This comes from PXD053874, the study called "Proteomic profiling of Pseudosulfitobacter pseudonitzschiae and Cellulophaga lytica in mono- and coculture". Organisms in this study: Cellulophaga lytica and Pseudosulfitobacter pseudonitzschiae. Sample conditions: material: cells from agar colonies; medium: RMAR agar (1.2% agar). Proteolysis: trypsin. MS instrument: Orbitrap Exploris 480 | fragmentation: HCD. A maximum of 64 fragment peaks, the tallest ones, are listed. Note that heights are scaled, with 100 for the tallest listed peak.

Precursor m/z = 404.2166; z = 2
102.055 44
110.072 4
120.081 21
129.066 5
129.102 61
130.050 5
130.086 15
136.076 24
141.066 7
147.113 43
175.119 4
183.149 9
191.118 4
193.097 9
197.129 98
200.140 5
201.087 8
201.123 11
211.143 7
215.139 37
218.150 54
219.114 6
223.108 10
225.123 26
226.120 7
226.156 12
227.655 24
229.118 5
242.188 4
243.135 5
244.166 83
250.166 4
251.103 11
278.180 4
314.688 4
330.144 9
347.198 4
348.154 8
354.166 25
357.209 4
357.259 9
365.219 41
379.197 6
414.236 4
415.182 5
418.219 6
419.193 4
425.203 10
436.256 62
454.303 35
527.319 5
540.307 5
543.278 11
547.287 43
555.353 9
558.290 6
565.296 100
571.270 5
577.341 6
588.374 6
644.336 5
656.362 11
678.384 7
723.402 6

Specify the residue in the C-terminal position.
Lysine, i.e. K.

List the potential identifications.
* ELEAFAK	99%

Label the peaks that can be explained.
a(1) at 102.06, immonium F at 120.08, y(1)-H2O at 129.10, y(1)-NH3 at 130.09, y(1) at 147.11, int AF-CO at 191.12, y(2)-H2O at 200.14, int EA at 201.09, y(2)-NH3 at 201.12, a(2) at 215.14, y(2) at 218.15, int AF at 219.11, b(2)-H2O at 225.12, b(2) at 243.14, int EAF-H2O at 330.14, int EAF at 348.15, b(3)-H2O at 354.17, y(3) at 365.22, int EAFA at 419.19, b(4)-H2O at 425.20, y(4) at 436.26, y(5)-H2O at 547.29, y(5) at 565.30, y(6) at 678.38
Further peaks fit a co-eluting peptide: LKDLGETPLPK (3+), giving b(2) at 242.19, y(2) at 244.17, y(4) at 454.30, b(5) at 527.32, y(5) at 555.35, b(6) at 656.36